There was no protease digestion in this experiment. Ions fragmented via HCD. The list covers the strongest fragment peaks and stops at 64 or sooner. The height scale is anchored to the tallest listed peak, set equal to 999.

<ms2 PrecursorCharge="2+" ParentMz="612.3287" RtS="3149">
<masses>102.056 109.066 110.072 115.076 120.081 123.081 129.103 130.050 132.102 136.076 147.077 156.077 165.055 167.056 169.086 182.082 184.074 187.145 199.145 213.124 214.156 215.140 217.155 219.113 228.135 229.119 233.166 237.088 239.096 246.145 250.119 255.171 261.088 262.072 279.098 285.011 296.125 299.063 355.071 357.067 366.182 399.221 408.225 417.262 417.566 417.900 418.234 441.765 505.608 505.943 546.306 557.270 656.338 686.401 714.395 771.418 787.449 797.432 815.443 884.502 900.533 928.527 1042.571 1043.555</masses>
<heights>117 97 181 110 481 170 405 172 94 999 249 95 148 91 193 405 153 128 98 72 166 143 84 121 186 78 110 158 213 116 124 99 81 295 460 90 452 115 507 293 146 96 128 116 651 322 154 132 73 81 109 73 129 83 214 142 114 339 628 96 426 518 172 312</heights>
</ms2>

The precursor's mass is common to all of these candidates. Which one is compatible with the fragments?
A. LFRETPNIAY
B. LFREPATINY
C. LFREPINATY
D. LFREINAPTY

LFREPATINY, choice B. Matched b and y ions stand at 4 for A, 9 for B, 4 for C and 4 for D.

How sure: 0.99
Peak labels:
136.076,imm. Y
815.443,b7
928.527,b8
120.081,imm. F
279.098,y2-NH3
296.125,y2
900.533,a8
182.082,y1
797.432,b7-H2O
714.395,b6
1042.571,b9
408.225,b7^2
102.056,imm. E
417.262,b3
787.449,a7
233.166,a2
546.306,b4
399.221,b7-H2O^2
686.401,a6